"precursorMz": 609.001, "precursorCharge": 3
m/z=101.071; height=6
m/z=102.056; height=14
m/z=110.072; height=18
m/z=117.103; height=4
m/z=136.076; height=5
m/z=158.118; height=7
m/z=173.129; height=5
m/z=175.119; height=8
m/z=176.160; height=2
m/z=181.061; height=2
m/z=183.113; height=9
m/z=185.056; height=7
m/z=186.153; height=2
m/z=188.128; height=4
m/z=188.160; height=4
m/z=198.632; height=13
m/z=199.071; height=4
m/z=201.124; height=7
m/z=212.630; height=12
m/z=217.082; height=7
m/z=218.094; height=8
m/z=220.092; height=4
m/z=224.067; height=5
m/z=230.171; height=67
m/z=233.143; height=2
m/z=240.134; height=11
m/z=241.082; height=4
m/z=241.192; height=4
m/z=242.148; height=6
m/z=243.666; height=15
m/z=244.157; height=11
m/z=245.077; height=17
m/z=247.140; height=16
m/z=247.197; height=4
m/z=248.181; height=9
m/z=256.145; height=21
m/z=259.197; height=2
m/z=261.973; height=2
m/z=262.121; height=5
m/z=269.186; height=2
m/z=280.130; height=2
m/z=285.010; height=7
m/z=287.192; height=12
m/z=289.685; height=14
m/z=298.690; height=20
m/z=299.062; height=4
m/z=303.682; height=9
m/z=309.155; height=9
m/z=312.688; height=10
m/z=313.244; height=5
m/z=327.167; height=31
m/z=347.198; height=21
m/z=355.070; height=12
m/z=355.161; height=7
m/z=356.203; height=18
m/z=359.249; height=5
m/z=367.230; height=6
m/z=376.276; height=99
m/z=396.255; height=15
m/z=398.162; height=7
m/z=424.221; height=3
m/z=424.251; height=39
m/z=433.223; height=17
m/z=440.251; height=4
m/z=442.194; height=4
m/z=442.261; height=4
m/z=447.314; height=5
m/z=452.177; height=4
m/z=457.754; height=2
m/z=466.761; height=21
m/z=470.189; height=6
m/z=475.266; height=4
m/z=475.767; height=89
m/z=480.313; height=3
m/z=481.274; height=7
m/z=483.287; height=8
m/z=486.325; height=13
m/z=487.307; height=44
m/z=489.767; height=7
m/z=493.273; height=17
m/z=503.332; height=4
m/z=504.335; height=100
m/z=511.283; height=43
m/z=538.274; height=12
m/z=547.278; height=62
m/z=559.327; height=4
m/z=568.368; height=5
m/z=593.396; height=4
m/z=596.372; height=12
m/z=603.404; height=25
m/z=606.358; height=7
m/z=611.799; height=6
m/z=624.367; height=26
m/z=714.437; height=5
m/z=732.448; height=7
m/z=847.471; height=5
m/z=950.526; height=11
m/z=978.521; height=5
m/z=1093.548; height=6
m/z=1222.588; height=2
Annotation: 101.071 [Q immonium], 102.056 [E immonium], 110.072 [H immonium], 173.129 [int SL-28], 183.113 [int SL-18], 185.056 [int SD[-18.0106]], 201.124 [int SL], 212.630 [b2^2], 217.082 [int DE-28], 230.171 [whole tag], 244.157 [y2-17^2], 245.077 [int DE], 247.140 [b3-18^2], 256.145 [b3^2], 259.197 [a1], 287.192 [b1], 303.682 [b4-18^2], 312.688 [b4^2], 347.198 [b5-18^2], 355.161 [int LSD[-18.0106]G], 356.203 [b5^2], 359.249 [y1-17], 376.276 [y1], 396.255 [a2], 424.221 [b7-18^2], 424.251 [b2], 433.223 [b7^2], 483.287 [a3], 486.325 [y2-18], 487.307 [y2-17], 489.767 [b8^2], 493.273 [b3-18], 504.335 [y2], 511.283 [b3], 538.274 [b9-18^2], 547.278 [b9^2], 596.372 [a4], 603.404 [y3], 606.358 [b4-18], 611.799 [b10^2], 624.367 [b4], 714.437 [y4-18], 732.448 [y4], 847.471 [y5], 950.526 [a8], 978.521 [b8], 1093.548 [b9], 1222.588 [b10]
Candidates, best first:
  [+229.1629]-GHSLSD[-18.0106]GLDEVQK[+229.1629] - favoured, 70%
  [+229.1629]-GHSLS[-18.0106]DGLDEVQK[+229.1629] - outside chance, 20%
Observed mass: 1823.981 Da

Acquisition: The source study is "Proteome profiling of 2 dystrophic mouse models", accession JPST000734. Species of origin: Mus musculus. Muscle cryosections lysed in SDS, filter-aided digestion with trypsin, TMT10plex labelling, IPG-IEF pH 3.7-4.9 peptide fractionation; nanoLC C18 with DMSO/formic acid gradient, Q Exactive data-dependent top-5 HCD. Experimental condition: strain: C57BL/6 background; material: tibialis anterior muscle; health: mixed: healthy and Duchenne muscular dystrophy models; time: 80 weeks of age; multiplexed genotypes: wild type, mdx, mdx52 (3 mice each); fraction: IEF fraction 54. Proteolytic enzyme: trypsin. How were the spectra acquired? On Q Exactive, using HCD.